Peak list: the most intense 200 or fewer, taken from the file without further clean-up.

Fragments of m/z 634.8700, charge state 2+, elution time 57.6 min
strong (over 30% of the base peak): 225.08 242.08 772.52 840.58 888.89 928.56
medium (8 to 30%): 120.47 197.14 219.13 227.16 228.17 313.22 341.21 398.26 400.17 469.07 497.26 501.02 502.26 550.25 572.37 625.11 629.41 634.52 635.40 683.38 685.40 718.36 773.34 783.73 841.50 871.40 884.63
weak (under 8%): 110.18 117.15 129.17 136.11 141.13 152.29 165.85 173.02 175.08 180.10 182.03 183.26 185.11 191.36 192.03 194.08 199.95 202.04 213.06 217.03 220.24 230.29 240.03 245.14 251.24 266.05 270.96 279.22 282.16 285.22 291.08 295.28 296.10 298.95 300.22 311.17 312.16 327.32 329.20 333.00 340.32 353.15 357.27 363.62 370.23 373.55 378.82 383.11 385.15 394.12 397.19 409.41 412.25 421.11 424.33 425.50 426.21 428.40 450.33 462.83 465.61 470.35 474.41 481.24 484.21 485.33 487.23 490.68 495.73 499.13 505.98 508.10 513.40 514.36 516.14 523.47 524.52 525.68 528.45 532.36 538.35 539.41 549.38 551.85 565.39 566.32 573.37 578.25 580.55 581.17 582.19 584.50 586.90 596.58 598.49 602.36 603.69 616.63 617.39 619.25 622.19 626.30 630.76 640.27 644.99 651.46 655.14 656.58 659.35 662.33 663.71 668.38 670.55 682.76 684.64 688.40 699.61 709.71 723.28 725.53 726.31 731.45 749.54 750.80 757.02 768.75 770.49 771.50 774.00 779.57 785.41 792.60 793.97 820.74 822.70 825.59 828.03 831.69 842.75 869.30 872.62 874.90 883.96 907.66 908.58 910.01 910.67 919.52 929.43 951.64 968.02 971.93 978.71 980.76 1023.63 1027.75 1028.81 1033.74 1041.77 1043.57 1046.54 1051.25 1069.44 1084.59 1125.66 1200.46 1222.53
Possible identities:
- AGLVGVSLATAPGR: 99%
Formula: C55H97N17O17 | Calculated mass: 1267.7248 Da | Mass error: +0.5 ppm | Explained intensity: 25% | Precursor neutral mass: 1267.725 Da | Residues whose order the peaks leave open: A1-L3, P12-G13
Peak assignments: 175.08 is y1, 242.08 is b3, 313.22 is a4, 329.20 is y3, 341.21 is b4, 398.26 is b5, 400.17 is y4, 497.26 is b6, 501.02 is y5, 572.37 is y6, 573.37 is y6 iso1, 685.40 is y7, 772.52 is y8, 773.34 is y8 iso1, 871.40 is y9, 928.56 is y10, 929.43 is y10 iso1

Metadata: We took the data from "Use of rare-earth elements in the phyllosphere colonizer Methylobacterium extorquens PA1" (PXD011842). Species: Methylorubrum extorquens PA1. Sample details: strain: PA1; material: bacterial cells; setting: in planta (Arabidopsis thaliana phyllosphere). Digestion: trypsin. The measurements used Orbitrap Fusion as the mass spectrometer and HCD for fragmentation. Fragment m/z values are accurate only to about 0.5.